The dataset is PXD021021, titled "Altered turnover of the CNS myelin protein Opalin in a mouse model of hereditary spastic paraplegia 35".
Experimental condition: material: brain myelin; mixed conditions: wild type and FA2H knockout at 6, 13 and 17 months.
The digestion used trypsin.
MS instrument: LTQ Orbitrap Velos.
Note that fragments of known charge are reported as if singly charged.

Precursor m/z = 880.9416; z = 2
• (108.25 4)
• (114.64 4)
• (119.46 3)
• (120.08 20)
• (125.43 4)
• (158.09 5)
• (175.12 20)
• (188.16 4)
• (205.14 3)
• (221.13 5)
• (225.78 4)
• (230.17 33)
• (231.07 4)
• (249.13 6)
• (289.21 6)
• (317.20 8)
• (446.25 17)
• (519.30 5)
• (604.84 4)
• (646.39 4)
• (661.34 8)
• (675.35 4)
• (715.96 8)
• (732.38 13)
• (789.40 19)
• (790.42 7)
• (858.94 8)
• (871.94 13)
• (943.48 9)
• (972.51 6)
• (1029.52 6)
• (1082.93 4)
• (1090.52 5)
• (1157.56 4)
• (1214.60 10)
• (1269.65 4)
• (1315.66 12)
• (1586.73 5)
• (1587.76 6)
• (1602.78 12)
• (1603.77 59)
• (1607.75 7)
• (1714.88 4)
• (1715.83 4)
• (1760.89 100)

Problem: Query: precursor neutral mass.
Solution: Taking the proton mass 1.00728 off the m/z and then multiplying by 2 gives 1759.869 Da.

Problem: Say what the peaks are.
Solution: {"y1 +R": 175.12, "y8": 972.51, "y9 +G": 1029.52, "y11 +GA": 1157.56, "y12 +G": 1214.60, "y13 +T": 1315.66, "b1 +[+229.1629]-S": 317.20, "b2 +E": 446.25, "b5 +TGG": 661.34, "b6 +A": 732.38, "b7 +G": 789.40, "b9 +PG": 943.48, "b10 +F": 1090.52, "y1-NH3": 158.09, "a1": 289.21, "a3": 519.30, "precursor-H2O^2": 871.94, "precursor": 1760.89, "imm F": 120.08, "intact tag": 230.17}

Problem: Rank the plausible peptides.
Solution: [+229.1629]-SETGGAGPGFTFTFR [secure]

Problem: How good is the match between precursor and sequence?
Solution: Referenced to the computed m/z of 880.9439, the error is -2.6 ppm.

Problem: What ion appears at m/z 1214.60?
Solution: Ion y12 is the peak at m/z 1214.60: the last 12 residues (GGAGPGFTFTFR), charge 1+.

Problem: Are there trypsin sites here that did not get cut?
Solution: None present.

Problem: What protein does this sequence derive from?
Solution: DnaJ homolog subfamily B member 2 (Dnajb2, Q9QYI5), residues 83 to 97.